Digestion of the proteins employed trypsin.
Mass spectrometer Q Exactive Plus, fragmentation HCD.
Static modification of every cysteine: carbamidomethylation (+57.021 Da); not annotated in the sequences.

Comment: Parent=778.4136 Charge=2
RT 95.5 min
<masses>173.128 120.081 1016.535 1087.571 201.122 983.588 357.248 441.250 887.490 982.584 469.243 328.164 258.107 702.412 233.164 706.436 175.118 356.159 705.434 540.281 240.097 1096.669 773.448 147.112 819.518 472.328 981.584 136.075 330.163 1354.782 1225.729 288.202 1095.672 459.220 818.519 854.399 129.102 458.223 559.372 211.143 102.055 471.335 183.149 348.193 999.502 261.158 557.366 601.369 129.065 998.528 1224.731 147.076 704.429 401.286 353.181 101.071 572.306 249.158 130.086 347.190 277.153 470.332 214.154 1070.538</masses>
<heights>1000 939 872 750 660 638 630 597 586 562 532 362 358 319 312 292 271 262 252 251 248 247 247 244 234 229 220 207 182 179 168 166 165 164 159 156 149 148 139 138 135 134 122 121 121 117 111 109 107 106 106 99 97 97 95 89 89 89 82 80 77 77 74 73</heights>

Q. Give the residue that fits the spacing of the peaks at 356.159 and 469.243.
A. The difference is 113.084, which corresponds to leucine or isoleucine (L/I), residue mass 113.084.

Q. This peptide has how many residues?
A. The peptide is 14 residues long.

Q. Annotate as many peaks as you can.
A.
- 120.081: Imm-F
- 1016.535: y9
- 1087.571: y10
- 441.250: a4
- 887.490: y8
- 469.243: b4
- 328.164: a3
- 702.412: y6
- 175.118: y1
- 356.159: b3
- 540.281: b5
- 773.448: y7
- 288.202: y2
- 854.399: b8
- 102.055: Imm-E
- 999.502: y9-NH3
- 601.369: y5
- 998.528: y9-H2O
- 401.286: y3
- 101.071: Imm-Q
- 1070.538: y10-NH3

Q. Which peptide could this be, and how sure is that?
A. [Gln->pyro-Glu]-QPFLAENATEALLR - highly likely, 90%